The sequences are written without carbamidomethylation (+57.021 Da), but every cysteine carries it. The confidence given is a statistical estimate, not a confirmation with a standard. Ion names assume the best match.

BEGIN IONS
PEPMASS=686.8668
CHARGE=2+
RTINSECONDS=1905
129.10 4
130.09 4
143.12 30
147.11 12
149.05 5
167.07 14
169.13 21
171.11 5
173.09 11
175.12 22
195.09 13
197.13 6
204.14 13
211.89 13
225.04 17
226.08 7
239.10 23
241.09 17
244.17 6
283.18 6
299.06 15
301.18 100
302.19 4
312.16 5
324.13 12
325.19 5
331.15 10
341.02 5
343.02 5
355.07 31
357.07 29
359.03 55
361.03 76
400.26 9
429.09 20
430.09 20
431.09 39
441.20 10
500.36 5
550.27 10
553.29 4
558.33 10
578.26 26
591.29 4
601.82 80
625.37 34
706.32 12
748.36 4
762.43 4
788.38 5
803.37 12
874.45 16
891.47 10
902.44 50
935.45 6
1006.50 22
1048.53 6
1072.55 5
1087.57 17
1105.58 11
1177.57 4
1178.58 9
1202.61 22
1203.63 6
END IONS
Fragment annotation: 129.10 y1-H2O | 130.09 y1-NH3 | 143.12 a2 | 147.11 y1 | 171.11 b2 | 204.14 y2 | 283.18 y3-H2O | 312.16 PVD internal | 325.19 PQV internal | 400.26 y4 | 553.29 y10++ | 578.26 PVDEH internal | 601.82 y11++ | 625.37 y6 | 748.36 b7 | 762.43 y7 | 874.45 y8-NH3 | 891.47 y8 | 1006.50 y9 | 1072.55 b10 | 1087.57 y10-H2O | 1105.58 y10 | 1202.61 y11
Sequences that fit:
1. GIPVDEHPQVPGK - 99%
PTMs: none | Theoretical neutral mass: 1371.7147 Da | Precursor mass error: +3.2 ppm | Share of listed intensity explained: 32% | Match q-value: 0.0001 | Protein match: DNA topoisomerase 4 subunit B (parE, Q577Z0) | Protein positions: 131-143 | Observed mass: 1371.719 Da | Stretches of unproven order: G1-I2, P8-Q9

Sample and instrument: In terms of species, the sample is from Brucella abortus. Sample conditions: strain: 104-M; material: cells. Proteins were cut into peptides with trypsin. The instrument used was Q Exactive.